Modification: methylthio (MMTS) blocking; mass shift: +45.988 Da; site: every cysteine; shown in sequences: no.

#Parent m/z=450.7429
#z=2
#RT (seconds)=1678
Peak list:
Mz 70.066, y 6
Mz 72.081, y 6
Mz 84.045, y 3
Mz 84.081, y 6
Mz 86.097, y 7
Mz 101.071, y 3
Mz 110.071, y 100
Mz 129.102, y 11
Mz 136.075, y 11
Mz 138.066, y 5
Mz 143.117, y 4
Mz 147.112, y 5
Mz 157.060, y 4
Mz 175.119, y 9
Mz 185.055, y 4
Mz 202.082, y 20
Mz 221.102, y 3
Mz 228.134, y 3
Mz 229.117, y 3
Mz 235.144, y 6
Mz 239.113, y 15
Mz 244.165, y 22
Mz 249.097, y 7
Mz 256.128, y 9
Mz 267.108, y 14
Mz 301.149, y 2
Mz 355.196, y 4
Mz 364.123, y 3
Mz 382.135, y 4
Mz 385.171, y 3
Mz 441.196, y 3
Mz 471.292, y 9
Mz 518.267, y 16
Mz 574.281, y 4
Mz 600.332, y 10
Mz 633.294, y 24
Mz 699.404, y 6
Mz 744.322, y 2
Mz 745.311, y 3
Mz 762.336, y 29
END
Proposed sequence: SNVEVQPK
Probability: 99%
Mods: none; Elemental formula: C38H65N11O14; Share of listed intensity explained: 29%; Bond coverage: 5 of 7; Protein: Meiotic sister-chromatid recombination protein 3 (MSC3, Q05812); Protein's organism: Saccharomyces cerevisiae; Residues whose order the peaks leave open: S1-N2, V5-Q6
Assignments: 70.066 (immonium P) | 72.081 (immonium V) | 84.045 (immonium E-H2O) | 84.081 (immonium K-NH3) | 101.071 (immonium Q) | 129.102 (y1-H2O) | 147.112 (y1) | 185.055 (b2-NH3) | 202.082 (b2) | 244.165 (y2) | 301.149 (b3) | 355.196 (y3-NH3) | 471.292 (y4) | 600.332 (y5) | 699.404 (y6)

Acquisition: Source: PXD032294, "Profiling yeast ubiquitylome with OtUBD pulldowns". The sample was prepared from Saccharomyces cerevisiae. Digested with trypsin. Instrument used: Q Exactive.